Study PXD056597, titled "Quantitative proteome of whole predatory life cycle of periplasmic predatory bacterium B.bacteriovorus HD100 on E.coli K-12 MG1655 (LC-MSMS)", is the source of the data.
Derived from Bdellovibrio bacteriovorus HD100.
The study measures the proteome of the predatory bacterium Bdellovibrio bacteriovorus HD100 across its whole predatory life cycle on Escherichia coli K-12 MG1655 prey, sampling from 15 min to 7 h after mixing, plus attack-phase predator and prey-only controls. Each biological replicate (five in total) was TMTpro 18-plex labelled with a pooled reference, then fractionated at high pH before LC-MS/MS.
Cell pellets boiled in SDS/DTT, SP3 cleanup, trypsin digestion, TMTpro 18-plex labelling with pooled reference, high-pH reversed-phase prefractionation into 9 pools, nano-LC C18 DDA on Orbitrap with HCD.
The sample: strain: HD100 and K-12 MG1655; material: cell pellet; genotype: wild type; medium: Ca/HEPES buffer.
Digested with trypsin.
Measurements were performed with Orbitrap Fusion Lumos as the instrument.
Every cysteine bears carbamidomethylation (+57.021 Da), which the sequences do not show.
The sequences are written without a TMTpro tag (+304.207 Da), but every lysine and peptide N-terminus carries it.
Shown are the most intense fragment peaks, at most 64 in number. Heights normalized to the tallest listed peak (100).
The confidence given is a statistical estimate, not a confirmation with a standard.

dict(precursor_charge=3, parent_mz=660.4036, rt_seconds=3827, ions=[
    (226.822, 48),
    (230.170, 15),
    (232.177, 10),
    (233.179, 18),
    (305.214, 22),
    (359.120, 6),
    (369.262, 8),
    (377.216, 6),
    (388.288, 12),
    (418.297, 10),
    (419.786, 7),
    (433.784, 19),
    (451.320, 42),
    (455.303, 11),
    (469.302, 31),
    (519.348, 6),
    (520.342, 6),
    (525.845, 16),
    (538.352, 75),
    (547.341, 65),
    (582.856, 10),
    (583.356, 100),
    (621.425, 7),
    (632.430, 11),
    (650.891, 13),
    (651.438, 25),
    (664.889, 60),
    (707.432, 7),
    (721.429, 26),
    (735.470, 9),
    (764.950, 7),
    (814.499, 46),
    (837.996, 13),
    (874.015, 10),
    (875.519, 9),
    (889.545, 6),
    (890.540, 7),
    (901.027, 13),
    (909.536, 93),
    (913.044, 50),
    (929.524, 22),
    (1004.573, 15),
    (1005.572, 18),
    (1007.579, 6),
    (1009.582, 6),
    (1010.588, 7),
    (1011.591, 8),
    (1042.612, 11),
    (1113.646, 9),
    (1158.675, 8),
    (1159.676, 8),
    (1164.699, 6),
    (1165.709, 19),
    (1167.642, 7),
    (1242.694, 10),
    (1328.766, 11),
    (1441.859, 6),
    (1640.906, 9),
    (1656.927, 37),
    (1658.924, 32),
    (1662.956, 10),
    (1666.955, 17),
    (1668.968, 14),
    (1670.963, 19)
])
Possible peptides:
- KEALDYISK - 0.99
Mods: only the fixed ones | Formula: C72[13C]21H154N14[15N]6O25 | Calculated monoisotopic mass: 1978.1921 Da | Matched intensity: 45% | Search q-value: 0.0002 | Source protein: PLD phosphodiesterase domain-containing protein (Bd1257, Q6MNJ6) | Order not shown by the fragments: none
Fragment annotation: 583.356 is b5++; 538.352 is y2; 664.889 is b6++; 814.499 is y4; 451.320 is y1; 469.302 is b3++; 721.429 is b7++; 651.438 is y3; 305.214 is tag ion; 929.524 is y5; 433.784 is b2++; 1165.709 is b5; 525.845 is b4++; 1042.612 is y6; 1328.766 is b6; 1242.694 is y8; 1113.646 is y7; 369.262 is b1++; 764.950 is b8++; 520.342 is y2-H2O; 1441.859 is b7